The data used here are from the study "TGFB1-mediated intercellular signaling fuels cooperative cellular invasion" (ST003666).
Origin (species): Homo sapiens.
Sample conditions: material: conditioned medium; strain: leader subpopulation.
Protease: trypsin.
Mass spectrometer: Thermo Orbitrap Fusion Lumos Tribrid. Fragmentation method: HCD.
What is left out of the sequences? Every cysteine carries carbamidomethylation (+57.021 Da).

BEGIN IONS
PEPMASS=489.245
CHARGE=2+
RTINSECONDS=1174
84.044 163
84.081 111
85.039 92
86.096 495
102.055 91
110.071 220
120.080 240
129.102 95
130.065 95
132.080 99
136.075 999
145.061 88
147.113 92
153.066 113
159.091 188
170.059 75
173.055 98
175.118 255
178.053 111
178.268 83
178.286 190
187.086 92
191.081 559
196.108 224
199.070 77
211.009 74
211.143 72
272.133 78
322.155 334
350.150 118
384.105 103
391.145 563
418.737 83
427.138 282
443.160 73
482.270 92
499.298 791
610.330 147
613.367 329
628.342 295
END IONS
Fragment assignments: {"y1 +R": 175.12, "y4 +PLN": 499.30, "y5 +E": 628.34, "b2 +YW": 350.15, "y2-NH3": 272.13, "y4-NH3": 482.27, "y5-H2O": 610.33, "a2": 322.16, "int(PL)": 211.14, "imm E-H2O": 84.04, "imm L/I": 86.10, "imm E": 102.06, "imm Y": 136.08, "imm W": 159.09}
Possible sequences:
- YWEPLNR - very likely, 85%
- anything else - long shot, 15%
Calculated mass: 976.4767 Da
Intensity explained: 49%
From protein: Pyridoxine-5'-phosphate oxidase (PNPO, Q9NVS9)
Residues: 132-138
Species: Homo sapiens
Measured neutral mass: 976.475 Da
Termini: one end was not made by the enzyme
Order not fixed by the main ion series: Y1-W2, P4-N6